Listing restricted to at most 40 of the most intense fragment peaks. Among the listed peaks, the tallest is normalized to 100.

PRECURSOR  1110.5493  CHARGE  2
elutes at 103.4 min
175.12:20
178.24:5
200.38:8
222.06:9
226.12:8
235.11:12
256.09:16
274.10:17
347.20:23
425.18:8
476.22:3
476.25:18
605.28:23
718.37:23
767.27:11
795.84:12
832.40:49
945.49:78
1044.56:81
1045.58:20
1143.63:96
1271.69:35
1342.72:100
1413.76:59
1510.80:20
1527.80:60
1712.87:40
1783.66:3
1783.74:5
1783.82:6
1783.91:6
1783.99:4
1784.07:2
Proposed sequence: DGTYAGQNAAQVVLNLEEATR
Est. probability: 99%
Modified residues: none | Calculated mass: 2219.0818 Da | From protein: SCP domain-containing protein (g.18534, A0A1B6GYN1) | Precursor neutral mass: 2219.084 Da | Order not fixed by the main ion series: D1-T3, G6-Q7, A19-T20
Explained peaks: 175.12 y1 +R; 347.20 y3 +AT; 476.25 y4 +E; 605.28 y5 +E; 718.37 y6 +L; 832.40 y7 +N; 945.49 y8 +L; 1044.56 y9 +V; 1143.63 y10 +V; 1271.69 y11 +Q; 1342.72 y12 +A; 1413.76 y13 +A; 1527.80 y14 +N; 1712.87 y16 +GQ; 1783.91 y17 +A; 274.10 b3 +DGT; 1510.80 y14-NH3; 256.09 b3-H2O

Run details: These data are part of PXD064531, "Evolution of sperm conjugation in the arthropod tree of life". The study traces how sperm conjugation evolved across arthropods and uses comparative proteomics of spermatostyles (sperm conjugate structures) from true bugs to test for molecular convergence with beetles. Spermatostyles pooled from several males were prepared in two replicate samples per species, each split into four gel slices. Sample conditions: organism: Cuerna striata; material: spermatostyles (pooled from several males); extract: SDS-PAGE gel slice, in-gel tryptic digest; fraction: gel slice 3. Peptides were produced with trypsin as the protease. Run on Orbitrap Fusion Lumos.